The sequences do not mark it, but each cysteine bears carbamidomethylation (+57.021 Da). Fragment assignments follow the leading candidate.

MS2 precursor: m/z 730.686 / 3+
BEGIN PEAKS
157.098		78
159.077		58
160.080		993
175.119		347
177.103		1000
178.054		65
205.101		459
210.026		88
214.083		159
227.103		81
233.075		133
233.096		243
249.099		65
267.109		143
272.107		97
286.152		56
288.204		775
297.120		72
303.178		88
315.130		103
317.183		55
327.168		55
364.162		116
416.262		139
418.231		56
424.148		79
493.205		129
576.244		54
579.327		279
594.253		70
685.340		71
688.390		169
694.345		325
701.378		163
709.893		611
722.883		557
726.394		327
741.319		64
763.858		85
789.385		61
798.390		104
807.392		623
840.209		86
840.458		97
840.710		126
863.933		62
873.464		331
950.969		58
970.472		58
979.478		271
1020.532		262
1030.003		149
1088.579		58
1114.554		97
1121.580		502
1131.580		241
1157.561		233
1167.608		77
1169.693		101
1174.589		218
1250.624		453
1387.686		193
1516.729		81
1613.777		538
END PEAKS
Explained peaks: 175.12 -> y1 +R, 303.18 -> y2 +Q, 416.26 -> y3 +L, 579.33 -> y4 +Y, 726.39 -> y5 +F, 873.46 -> y6 +F, 1020.53 -> y7 +F, 1121.58 -> y8 +T, 1250.62 -> y9 +E, 1387.69 -> y10 +H, 694.35 -> y10++, 1516.73 -> y11 +E, 1613.78 -> y12 +P, 807.39 -> y12++, 863.93 -> y13++ +L, 950.97 -> y15++ +SS, 979.48 -> y16++ +G, 1030.00 -> y17++ +T, 233.10 -> b2 +MT, 286.15 -> y2-NH3, 685.34 -> y10-H2O++, 798.39 -> y12-H2O++, 970.47 -> y16-H2O++, 272.11 -> b3-H2O, 205.10 -> a2, 159.08 -> internal TG, 227.10 -> internal PE, 249.10 -> internal EH-H2O, 267.11 -> internal EH, 364.16 -> internal PEH, 493.21 -> internal PEHE, 594.25 -> internal PEHET, 741.32 -> internal PEHETF
Candidates:
1) MTGSSLPEHETFFFYLQR (prob. 0.99)
Modified residues: none
Formula: C101H144N24O29S
Calculated monoisotopic mass: 2189.0252 Da
Share of listed intensity explained: 50%
Bonds covered: 16 of 17
Measured neutral mass: 2189.036 Da
Residues the ladder does not order: none

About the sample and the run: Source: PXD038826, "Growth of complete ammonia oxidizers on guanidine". The sample originates from Candidatus Nitrospira inopinata. Protease used: trypsin. Note that the data were acquired on Q Exactive HF with HCD fragmentation.